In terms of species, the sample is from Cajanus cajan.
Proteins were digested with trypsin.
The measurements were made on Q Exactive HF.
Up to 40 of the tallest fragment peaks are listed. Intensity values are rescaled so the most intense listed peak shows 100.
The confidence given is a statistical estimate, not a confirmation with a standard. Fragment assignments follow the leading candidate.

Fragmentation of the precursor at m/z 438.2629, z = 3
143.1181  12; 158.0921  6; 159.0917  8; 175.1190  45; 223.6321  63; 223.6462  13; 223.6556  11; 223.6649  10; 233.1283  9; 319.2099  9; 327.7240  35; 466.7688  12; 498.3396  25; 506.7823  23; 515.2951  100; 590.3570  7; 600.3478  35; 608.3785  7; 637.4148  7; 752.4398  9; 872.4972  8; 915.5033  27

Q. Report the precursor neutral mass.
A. The value is 1311.767 Da, the product of (m/z − 1.00728) and 3.

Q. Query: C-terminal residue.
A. Residue: arginine (R).

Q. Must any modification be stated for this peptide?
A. No, there is none to report.

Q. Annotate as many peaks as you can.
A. a2 at 143.1181 | y1-NH3 at 158.0921 | y1 at 175.1190 | y5-NH3++ at 319.2099 | y5++ at 327.7240 | y7++ at 466.7688 | y4 at 498.3396 | y8-NH3++ at 506.7823 | y8++ at 515.2951 | y10++ at 600.3478 | y5-NH3 at 637.4148 | y6-NH3 at 752.4398 | y7-NH3 at 915.5033

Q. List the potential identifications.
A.
1. LGLPYDRPLLR | almost certain, 99%

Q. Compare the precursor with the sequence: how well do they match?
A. m/z (calc) = 438.2627; error = +0.4 ppm.

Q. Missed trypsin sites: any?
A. No.

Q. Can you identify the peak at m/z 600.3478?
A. Assignment for m/z 600.3478: y10++, i.e. the last 10 residues (GLPYDRPLLR), charge 2+.

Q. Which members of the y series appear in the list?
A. y1, y4, y5, y7, y8 and y10.